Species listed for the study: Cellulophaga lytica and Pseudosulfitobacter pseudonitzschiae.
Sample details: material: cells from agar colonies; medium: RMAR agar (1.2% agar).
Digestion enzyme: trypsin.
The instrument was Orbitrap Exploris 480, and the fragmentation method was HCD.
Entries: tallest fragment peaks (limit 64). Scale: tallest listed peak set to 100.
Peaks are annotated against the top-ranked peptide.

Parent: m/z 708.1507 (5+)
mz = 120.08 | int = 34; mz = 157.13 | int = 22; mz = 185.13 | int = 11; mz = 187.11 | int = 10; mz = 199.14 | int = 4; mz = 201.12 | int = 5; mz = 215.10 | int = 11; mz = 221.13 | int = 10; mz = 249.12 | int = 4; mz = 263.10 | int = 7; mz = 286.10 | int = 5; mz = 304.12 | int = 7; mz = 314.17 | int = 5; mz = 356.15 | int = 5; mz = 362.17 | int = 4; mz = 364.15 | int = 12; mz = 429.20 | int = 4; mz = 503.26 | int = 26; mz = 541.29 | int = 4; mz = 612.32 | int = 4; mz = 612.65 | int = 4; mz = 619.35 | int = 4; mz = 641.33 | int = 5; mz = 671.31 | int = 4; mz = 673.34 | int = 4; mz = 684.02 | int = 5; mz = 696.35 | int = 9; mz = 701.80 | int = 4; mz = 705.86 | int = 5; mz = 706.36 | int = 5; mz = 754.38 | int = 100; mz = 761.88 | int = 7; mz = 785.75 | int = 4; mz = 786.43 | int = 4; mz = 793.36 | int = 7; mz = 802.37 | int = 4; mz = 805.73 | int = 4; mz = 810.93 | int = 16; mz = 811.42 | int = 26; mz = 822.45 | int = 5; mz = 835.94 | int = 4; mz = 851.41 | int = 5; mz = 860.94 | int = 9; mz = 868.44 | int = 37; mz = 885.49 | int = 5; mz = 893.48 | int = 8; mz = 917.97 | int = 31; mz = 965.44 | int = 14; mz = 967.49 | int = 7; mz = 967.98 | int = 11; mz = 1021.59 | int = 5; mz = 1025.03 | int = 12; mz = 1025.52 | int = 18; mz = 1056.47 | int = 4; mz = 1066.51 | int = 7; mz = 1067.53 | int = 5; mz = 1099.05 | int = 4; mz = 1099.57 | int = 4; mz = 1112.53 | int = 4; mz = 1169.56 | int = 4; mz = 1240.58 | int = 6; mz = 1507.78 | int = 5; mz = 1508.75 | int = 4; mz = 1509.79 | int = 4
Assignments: y(12)^2+ 754.38, y(14)^2+ 868.44, F immonium 120.08, y(15)^2+ 917.97, y(12)^3+ 503.26, a(2) 157.13, y(13)^2+ 810.93, b(8) 965.44, int TFD 364.15, y(17)^2+ 1025.03, int DV 215.10, b(2) 185.13, y(16)^2+ M+1 967.98, int TF-CO 221.13, int DV-CO 187.11, y(7) 893.48, y(16)^2+ 967.49, int FD 263.10, b(14)-H2O^2+ 793.36, b(11) 1240.58, y(11)^2+ M+1 706.36, y(12) 1507.78, y(11)^2+ 705.86, int PEE 356.15, y(8) 1021.59, y(10)^2+ 641.33, int DVV 314.17, y(6) 822.45, b(7) 851.41, int VV 199.14, b(14)^2+ 802.37, int FDV 362.17, b(10) 1169.56, b(9) 1112.53, int DVVD 429.20, y(15)^3+ 612.32, b(12)^2+ 671.31, int TF 249.12
Best hit: AIVWHDENFGATFDVVDIPEEMKAEVKQYR (0.99)
Modifications: none
Elemental formula: C160H238N40O49S
Calculated monoisotopic mass: 3535.7082 Da
Precursor error: +2.5 ppm
Cleavages seen: 18 of 29